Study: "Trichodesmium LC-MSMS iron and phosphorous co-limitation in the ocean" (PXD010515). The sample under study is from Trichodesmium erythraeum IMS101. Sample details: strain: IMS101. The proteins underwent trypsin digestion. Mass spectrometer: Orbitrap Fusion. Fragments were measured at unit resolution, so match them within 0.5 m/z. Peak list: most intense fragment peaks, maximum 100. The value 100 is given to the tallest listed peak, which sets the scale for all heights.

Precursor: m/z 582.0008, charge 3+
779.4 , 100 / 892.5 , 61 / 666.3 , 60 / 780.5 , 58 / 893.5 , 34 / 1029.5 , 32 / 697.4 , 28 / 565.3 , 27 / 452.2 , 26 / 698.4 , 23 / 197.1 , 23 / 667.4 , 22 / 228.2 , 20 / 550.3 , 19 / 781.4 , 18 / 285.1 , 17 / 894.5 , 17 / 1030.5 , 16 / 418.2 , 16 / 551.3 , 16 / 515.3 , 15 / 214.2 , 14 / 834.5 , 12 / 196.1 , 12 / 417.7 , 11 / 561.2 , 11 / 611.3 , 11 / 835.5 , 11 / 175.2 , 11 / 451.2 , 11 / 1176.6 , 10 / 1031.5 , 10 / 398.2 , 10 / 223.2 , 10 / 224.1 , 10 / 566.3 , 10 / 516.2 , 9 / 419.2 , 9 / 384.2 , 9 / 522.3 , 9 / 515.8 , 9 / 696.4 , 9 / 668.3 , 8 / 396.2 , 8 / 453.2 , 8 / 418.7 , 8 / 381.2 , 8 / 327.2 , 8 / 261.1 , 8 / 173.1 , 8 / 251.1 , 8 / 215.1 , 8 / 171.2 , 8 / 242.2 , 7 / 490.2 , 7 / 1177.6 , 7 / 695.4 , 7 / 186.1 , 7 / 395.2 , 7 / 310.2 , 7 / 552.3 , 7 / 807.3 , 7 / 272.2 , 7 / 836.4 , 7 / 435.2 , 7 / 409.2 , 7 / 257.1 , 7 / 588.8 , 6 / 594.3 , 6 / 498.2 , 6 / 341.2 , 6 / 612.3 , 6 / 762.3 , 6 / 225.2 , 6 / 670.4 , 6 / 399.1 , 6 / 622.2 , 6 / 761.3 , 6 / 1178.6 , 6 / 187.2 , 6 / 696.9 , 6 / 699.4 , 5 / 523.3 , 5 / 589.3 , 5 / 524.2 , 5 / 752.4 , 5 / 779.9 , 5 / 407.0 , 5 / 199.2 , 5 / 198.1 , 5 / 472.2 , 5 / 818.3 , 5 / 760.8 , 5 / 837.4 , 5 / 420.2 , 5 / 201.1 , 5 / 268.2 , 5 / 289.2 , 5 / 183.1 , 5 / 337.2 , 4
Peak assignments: 175.2 (y1 +R); 289.2 (y2 +N); 452.2 (y3 +Y); 565.3 (y4 +L); 666.3 (y5 +T); 779.4 (y6 +I); 892.5 (y7 +I); 1029.5 (y8 +H); 515.3 (y8(2+)); 1176.6 (y9 +F); 588.8 (y9(2+)); 695.4 (y11(2+) +NV); 242.2 (b2 +QL); 435.2 (y3-NH3); 762.3 (y6-NH3); 337.2 (b3-H2O); 451.2 (b4-H2O); 550.3 (b5-H2O); 697.4 (b6-H2O); 834.5 (b7-H2O); 417.7 (b7-H2O(2+)); 214.2 (a2); 327.2 (a3); 453.2 (y3 M+1); 566.3 (y4 M+1); 667.4 (y5 M+1); 893.5 (y7 M+1); 1030.5 (y8 M+1); 1177.6 (y9 M+1)
Possible identities:
1. QLLNVFHIITLYNR (near certain, 99%)
Modified residues: none
Formula: C82H130N22O20
Calculated monoisotopic mass: 1742.9832 Da
Precursor error: -1.5 ppm
Bond coverage: 11 of 13
Measured neutral mass: 1742.981 Da
Residues the ladder does not order: Q1-L2, N4-V5